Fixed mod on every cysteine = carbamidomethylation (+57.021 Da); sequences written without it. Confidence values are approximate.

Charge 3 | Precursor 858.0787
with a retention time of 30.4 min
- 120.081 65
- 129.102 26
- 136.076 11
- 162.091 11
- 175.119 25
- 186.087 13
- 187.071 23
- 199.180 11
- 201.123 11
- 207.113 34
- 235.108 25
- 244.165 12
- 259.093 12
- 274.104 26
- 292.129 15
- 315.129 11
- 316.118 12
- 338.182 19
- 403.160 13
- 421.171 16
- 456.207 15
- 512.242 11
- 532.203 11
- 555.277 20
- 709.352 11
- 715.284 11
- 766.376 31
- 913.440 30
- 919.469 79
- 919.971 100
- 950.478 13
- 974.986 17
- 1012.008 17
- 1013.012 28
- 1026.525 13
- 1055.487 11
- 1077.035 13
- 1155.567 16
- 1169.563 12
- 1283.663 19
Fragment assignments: y1 at 175.119, y2 at 338.182, y5 at 709.352, y6 at 766.376, y7 at 913.440, y8 at 1026.525, y9 at 1155.567, y10 at 1283.663, y16^2 at 919.469, y18^2 at 1012.008, y21^2 at 1169.563, b2 at 235.108, b3 at 292.129, b4 at 421.171, y17-17^2 at 974.986, b4-18 at 403.160, b5-18 at 532.203, a2 at 207.113, int. GQ at 186.087, int. GE at 187.071, int. EE at 259.093, int. SGE at 274.104, int. EGQ at 315.129, int. PSAAE at 456.207, int. PSAAEV at 555.277, imm. F at 120.081, imm. Y at 136.076, y16^2 M+1 at 919.971
Top hit: FSGEEGQPSAAEVKEIFGEIEYR
Certainty: very high
Theoretical neutral mass: 2571.2129 Da
Mass error: +0.5 ppm
Cleavages seen: 13 of 22
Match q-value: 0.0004

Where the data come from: The sample: material: biological traces on historical clothing; extract: SDS-PAGE single band, trypsin digest. Digestion protease: trypsin. The instrument used was Orbitrap Astral.